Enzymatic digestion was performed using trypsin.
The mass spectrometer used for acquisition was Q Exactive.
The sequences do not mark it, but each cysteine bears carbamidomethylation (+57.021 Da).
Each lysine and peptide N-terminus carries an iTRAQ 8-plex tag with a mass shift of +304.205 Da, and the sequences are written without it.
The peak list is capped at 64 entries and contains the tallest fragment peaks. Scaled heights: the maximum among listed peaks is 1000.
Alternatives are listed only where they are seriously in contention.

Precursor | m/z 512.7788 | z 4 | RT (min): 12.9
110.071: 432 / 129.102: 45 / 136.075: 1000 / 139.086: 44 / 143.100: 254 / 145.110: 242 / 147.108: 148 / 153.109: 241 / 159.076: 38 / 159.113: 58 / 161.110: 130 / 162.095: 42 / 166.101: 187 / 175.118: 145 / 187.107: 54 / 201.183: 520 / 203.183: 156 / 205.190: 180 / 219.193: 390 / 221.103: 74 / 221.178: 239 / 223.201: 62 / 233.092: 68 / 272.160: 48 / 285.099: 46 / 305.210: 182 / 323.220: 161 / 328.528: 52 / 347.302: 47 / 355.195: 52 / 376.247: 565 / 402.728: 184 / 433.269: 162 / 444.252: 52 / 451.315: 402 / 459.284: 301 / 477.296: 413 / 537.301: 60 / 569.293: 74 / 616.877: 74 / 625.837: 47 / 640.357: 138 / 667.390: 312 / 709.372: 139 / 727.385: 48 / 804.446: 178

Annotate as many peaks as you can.
451.315 (y1 +K) | 667.390 (y3 +SE) | 804.446 (y4 +H) | 402.728 (y4^2) | 569.293 (y7^2 +SVM(ox)) | 625.837 (y8^2 +L) | 376.247 (b1 +A) | 477.296 (b2 +T) | 640.357 (b3 +Y) | 727.385 (b4 +S) | 459.284 (b2-H2O) | 709.372 (b4-H2O) | 159.076 (int SA) | 159.113 (int SV-CO) | 187.107 (int SV) | 272.160 (int SAL) | 285.099 (int M(ox)H) | 110.071 (imm H) | 136.075 (imm Y) | 305.210 (intact tag)

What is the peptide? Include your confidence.
ATYSALSVM(ox)HSEK [0.99]

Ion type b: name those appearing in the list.
b1, b2, b3 and b4.